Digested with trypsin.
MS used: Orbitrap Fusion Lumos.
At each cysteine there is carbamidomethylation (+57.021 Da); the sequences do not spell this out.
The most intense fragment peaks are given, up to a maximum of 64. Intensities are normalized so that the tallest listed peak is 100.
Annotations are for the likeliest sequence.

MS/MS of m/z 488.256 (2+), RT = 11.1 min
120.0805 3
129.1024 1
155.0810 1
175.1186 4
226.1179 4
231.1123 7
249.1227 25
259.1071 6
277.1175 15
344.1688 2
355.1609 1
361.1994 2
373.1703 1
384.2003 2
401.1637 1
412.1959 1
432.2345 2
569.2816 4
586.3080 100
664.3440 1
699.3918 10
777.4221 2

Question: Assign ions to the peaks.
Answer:
175.1186	y1
361.1994	y2
432.2345	y3
586.3080	y5
699.3918	y6
277.1175	b2
344.1688	y2-NH3
569.2816	y5-NH3
259.1071	b2-H2O
249.1227	a2
155.0810	internal-PG
226.1179	internal-PGA
412.1959	internal-PGAW
120.0805	immonium F

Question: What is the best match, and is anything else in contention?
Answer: EFLPGAWR (high, 99%)

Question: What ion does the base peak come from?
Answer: m/z 586.3080 = y5; the last 5 residues (PGAWR), charge 1+.

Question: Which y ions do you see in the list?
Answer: y1, y2, y3, y5 and y6.